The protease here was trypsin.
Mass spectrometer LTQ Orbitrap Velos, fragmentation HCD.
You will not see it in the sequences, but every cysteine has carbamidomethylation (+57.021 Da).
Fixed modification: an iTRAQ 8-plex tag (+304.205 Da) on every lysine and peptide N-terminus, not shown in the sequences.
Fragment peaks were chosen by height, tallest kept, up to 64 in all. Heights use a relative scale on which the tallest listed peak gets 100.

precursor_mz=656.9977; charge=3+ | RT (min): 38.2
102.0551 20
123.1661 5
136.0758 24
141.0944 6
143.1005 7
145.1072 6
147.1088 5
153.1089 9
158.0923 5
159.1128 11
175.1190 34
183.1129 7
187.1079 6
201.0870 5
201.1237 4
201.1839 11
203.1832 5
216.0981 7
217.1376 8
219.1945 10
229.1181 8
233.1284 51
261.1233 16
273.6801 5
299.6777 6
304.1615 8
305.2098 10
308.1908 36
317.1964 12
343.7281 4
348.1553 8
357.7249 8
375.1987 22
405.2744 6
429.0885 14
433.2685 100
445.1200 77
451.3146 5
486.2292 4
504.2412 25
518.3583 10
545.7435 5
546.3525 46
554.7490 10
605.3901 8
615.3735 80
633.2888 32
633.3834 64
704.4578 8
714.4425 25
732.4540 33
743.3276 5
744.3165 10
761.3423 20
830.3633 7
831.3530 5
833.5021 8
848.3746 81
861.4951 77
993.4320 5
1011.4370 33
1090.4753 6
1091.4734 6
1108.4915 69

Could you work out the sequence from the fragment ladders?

Since the precursor at m/z 656.9977 has charge 3+, its neutral mass is 1967.971 Da.

In the y series, reading runs from the C-terminus and begins at water plus a proton (19.018):
y1 175.1190: +156.1012 = R
y2 304.1615: +129.0425 = E
y3 375.1987: +71.0372 = A
y4 504.2412: +129.0425 = E
y5 633.2888: +129.0476 = E
y6 761.3423: +128.0535 = Q
y7 848.3746: +87.0323 = S
y8 1011.4370: +163.0624 = Y
y9 1108.4915: +97.0545 = P
Last y -> MH+ (whole peptide): 860.49 = a stretch of undetermined residues

b series | from N-terminus | start H+ (1.007):
b1 433.2685: +432.2612 = Q with the terminal +304.21
b2 546.3525: +113.0840 = L/I
b3 633.3834: +87.0309 = S
b4 732.4540: +99.0706 = V
b5 861.4951: +129.0411 = E

This spectrum was matched to QLSVEPYSQEEAER, which has a computed mass of 1967.974 Da. The ladders do not distinguish L from I.

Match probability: 99%
Fragment annotation:
102.0551 → imm E
136.0758 → imm Y
158.0923 → y1-NH3
159.1128 → internal-SV-CO
175.1190 → y1
183.1129 → internal-LS-H2O
187.1079 → internal-SV
201.0870 → internal-EA
201.1237 → internal-LS
216.0981 → internal-SQ
229.1181 → internal-VE
233.1284 → internal-PY-CO
261.1233 → internal-PY
304.1615 → y2
305.2098 → whole tag
348.1553 → internal-PYS
375.1987 → y3
405.2744 → a1
433.2685 → b1
486.2292 → y4-H2O
504.2412 → y4
518.3583 → a2
545.7435 → y9-H2O++
546.3525 → b2
554.7490 → y9++
605.3901 → a3
615.3735 → b3-H2O
633.2888 → y5
633.3834 → b3
704.4578 → a4
714.4425 → b4-H2O
732.4540 → b4
743.3276 → y6-H2O
744.3165 → y6-NH3
761.3423 → y6
830.3633 → y7-H2O
831.3530 → y7-NH3
833.5021 → a5
848.3746 → y7
861.4951 → b5
993.4320 → y8-H2O
1011.4370 → y8
1090.4753 → y9-H2O
1091.4734 → y9-NH3
1108.4915 → y9